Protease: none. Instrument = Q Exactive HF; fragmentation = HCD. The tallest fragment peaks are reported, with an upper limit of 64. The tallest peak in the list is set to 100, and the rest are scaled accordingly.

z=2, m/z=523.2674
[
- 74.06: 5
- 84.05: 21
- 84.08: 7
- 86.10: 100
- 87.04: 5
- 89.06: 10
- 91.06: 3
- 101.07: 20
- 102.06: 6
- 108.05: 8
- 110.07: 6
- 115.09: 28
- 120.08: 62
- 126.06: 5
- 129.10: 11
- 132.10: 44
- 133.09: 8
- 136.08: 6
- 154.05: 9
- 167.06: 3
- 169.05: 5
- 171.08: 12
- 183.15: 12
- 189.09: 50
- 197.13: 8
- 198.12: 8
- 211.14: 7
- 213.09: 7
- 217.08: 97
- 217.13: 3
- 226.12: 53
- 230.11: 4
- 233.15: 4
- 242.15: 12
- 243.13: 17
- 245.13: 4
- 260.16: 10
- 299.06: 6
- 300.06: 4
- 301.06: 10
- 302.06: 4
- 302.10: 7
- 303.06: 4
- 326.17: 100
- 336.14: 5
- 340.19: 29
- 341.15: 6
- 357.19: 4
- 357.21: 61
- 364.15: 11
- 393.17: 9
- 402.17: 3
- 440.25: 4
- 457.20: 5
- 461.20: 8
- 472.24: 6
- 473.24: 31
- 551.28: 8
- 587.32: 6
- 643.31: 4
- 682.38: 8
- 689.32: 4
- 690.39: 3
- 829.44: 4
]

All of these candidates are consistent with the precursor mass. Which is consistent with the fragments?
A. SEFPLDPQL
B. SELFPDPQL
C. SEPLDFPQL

A, SEFPLDPQL. Matches (b and y ions) = 10 for A, 7 for B and 6 for C.

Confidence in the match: 99%
Fragment annotation:
m/z 84.05: imm E-18
m/z 86.10: imm L/I
m/z 101.07: imm Q
m/z 102.06: imm E
m/z 120.08: imm F
m/z 132.10: y1
m/z 183.15: internal PL-28
m/z 189.09: a2
m/z 198.12: internal PQ-28
m/z 211.14: internal PL
m/z 213.09: internal DP
m/z 217.08: b2
m/z 217.13: internal FP-28
m/z 226.12: internal PQ
m/z 242.15: y2-18
m/z 243.13: y2-17
m/z 245.13: internal FP
m/z 260.16: y2
m/z 326.17: internal PLD
m/z 340.19: y3-17
m/z 341.15: internal DPQ
m/z 357.21: y3
m/z 364.15: b3
m/z 461.20: b4
m/z 472.24: y4
m/z 473.24: internal FPLD
m/z 551.28: internal PLDPQ
m/z 682.38: y6
m/z 689.32: b6
m/z 829.44: y7